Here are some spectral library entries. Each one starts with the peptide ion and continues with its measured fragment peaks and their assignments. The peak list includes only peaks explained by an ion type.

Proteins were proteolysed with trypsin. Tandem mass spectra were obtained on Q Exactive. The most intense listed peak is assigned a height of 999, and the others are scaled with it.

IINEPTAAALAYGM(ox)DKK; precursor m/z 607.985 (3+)
129.1019 = 328 <y1-H2O>
130.0856 = 95 <y1-NH3>
136.0751 = 189 <imm Y>
147.1120 = 112 <y1>
157.1333 = 44 <internal-AL-CO>
171.1119 = 117 <internal-PT-CO>
181.0962 = 133 <internal-PT-H2O>
185.1278 = 58 <internal-AL>
199.1066 = 116 <internal-PT>
199.1796 = 999 <a2>
216.0970 = 185 <internal-NE-CO>
226.0817 = 178 <internal-NE-H2O>
227.1027 = 78 <internal-EP>
227.1745 = 247 <b2>
228.1337 = 111 <internal-IN>
244.0918 = 240 <internal-NE>
244.1294 = 123 <internal-DK>
252.1340 = 143 <internal-PTA-H2O>
256.1638 = 44 <internal-AAL>
270.1444 = 206 <internal-PTA>
275.2063 = 125 <y2>
341.1800 = 169 <internal-PTAA>
341.2180 = 119 <b3>
412.2181 = 157 <internal-PTAAA>
525.3013 = 46 <internal-PTAAAL>
530.2921 = 48 <y5-CH4SO>
594.2903 = 170 <y5>
644.8472 = 139 <y13-CH4SO^2>
676.8444 = 392 <y13^2>
757.3478 = 212 <y6>
764.3898 = 189 <y7-CH4SO>
828.3868 = 409 <y7>
877.4739 = 112 <y8-CH4SO>
941.4730 = 194 <y8>
948.5131 = 148 <y9-CH4SO>
1012.5145 = 155 <y9>
1013.5145 = 156 <y9+i>
1019.5530 = 121 <y10-CH4SO>
1083.5516 = 129 <y10>
1090.5876 = 44 <y11-CH4SO>
1091.5862 = 53 <y11-CH4SO+i>
1154.5913 = 94 <y11>
1155.5890 = 103 <y11+i>
1255.6315 = 99 <y12>
1352.6859 = 55 <y13>
Estimated confidence: near certain, 99%